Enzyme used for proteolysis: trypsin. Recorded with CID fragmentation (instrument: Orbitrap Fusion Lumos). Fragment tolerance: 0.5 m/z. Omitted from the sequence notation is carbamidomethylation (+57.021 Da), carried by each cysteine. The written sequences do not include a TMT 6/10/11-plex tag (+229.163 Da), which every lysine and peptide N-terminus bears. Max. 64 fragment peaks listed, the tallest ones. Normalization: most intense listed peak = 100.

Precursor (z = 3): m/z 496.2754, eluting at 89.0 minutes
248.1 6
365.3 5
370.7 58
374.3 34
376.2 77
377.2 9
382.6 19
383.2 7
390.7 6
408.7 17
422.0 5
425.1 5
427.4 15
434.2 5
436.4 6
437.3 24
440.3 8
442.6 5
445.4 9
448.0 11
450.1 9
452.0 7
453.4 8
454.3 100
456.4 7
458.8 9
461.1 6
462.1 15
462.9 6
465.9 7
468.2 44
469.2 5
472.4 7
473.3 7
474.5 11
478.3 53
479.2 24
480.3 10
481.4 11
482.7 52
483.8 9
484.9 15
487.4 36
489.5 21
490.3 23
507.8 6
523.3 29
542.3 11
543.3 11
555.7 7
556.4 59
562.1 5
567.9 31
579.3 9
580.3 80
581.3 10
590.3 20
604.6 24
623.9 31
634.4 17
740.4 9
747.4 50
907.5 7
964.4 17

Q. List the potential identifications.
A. FAGEICGFK
Confidence: 99%

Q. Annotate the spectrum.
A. 365.3 -> b5-H2O++ | 370.7 -> y4++ | 374.3 -> b5++ | 376.2 -> y1 | 427.4 -> y5++ | 445.4 -> b6-H2O++ | 454.3 -> b6++ | 482.7 -> b7++ | 490.3 -> p-H2O+++ | 523.3 -> y2 | 555.7 -> y8++ | 556.4 -> b8++ | 580.3 -> y3 | 581.3 -> y3 M+1 | 634.4 -> b4 | 740.4 -> y4 | 747.4 -> b5 | 907.5 -> b6 | 964.4 -> b7

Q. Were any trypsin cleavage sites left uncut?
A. There are none.